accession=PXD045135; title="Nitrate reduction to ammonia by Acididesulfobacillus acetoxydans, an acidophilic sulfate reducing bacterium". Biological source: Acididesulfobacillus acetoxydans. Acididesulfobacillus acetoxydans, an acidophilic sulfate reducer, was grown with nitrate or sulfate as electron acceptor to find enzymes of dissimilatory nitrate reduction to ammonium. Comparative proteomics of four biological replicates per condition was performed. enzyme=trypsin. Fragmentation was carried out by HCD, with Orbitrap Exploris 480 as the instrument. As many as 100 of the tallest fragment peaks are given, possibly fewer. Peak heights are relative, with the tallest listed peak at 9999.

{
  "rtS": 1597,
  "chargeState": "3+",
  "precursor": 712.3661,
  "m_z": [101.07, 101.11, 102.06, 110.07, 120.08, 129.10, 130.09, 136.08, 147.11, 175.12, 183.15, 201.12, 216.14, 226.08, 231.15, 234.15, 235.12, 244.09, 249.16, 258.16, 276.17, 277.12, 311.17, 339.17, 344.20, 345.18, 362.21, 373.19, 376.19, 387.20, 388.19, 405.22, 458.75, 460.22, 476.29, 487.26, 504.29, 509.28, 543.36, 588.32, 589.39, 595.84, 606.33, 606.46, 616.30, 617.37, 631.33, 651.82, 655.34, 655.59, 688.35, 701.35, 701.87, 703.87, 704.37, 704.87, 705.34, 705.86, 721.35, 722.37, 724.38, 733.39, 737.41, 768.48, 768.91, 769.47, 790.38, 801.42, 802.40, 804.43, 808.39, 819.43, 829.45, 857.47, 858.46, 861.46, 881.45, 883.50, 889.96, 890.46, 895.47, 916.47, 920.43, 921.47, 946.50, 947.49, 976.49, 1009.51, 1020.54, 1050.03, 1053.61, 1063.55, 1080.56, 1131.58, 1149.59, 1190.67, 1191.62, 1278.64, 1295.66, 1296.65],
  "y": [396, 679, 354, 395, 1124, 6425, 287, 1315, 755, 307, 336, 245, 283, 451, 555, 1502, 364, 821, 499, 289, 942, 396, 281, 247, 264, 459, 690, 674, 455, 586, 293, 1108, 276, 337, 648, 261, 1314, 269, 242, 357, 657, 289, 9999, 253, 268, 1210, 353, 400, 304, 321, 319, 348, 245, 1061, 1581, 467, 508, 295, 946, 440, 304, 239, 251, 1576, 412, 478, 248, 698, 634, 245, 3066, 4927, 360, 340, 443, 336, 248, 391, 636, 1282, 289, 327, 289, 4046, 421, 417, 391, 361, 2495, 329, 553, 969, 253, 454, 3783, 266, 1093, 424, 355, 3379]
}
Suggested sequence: ENLGNAAQM[Oxidation]HGIDPQALLAR (confidence 90%)
Chemical formula: C89H147N29O30S
Theoretical neutral mass: 2134.0589 Da
Mass error: +8.2 ppm
Intensity explained: 13%
Bond coverage: 12 of 19
Protein: Sulfite reductase (NADPH) (DEACI_1836, A0A8S0VWS6)
Neutral mass: 2134.076 Da
Stretches of unproven order: E1-N2, Q8-M9, G11-I12, P14-Q15, A16-A19
Ions assigned: immonium Q = 101.07; a1 = 102.06; immonium H = 110.07; y1 = 175.12; b2-H2O = 226.08; b2 = 244.09; b3-H2O = 339.17; y5 = 543.36; y11++ = 595.84; y13-H2O++ = 724.38; y13++ = 733.39; y7 = 768.48; y14++ = 768.91; y15++ = 804.43; y16-CH4SO++ = 829.45; y16++ = 861.46; y17-NH3++ = 881.45; y8 = 883.50; y17++ = 889.96; y17++ M+1 = 890.46; y18++ = 946.50; y10 = 1053.61; y11 = 1190.67
Probably mixed in: KFEVLSDPFQSK (2+), giving y1 = 147.11; y2 = 234.15; b2 = 276.17; y3 = 362.21; b3 = 405.22; b4 = 504.29; y4 = 509.28; y5 = 606.33; b5 = 617.37; y6 = 721.35; y7 = 808.39; b7 = 819.43; y8 = 921.47; y9 = 1020.54; b9 = 1063.55; y10 = 1149.59; b11 = 1278.64; y11 = 1296.65